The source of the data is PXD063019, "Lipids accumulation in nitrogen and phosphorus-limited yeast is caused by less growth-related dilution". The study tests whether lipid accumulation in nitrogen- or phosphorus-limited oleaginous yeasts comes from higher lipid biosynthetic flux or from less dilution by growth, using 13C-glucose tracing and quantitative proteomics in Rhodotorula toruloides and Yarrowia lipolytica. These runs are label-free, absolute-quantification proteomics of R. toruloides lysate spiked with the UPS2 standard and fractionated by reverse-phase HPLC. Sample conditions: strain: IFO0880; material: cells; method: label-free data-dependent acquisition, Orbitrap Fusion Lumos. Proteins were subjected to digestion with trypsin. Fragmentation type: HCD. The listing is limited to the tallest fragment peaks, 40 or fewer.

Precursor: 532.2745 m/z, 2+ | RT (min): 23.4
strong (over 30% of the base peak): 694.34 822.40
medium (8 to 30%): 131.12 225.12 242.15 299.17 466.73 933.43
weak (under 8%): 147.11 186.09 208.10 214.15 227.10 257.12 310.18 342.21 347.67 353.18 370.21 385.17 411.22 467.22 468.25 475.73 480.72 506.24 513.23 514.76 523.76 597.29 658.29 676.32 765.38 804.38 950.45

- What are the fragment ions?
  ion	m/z
y1 +K	147.11
y2 +Y	310.18
y3 +T	411.22
y4 +G	468.25
y5 +E	597.29
y6 +P	694.34
y6^2	347.67
y7 +A	765.38
y8 +G	822.40
y9 +Q	950.45
y9^2	475.73
b2 +LQ	242.15
b3 +G	299.17
b4 +A	370.21
y8-H2O	804.38
y9-NH3	933.43
y9-H2O^2	466.73
y9-NH3^2	467.22
b2-NH3	225.12
b4-NH3	353.18
a2	214.15
a4	342.21
prec-NH3^2	523.76
int QG	186.09
int PE	227.10
int QGA	257.12
int PEGT	385.17

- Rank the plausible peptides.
  LQGAPEGTYK (99%)

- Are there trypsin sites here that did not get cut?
  No.

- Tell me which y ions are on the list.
  y1, y2, y3, y4, y5, y6, y7, y8 and y9.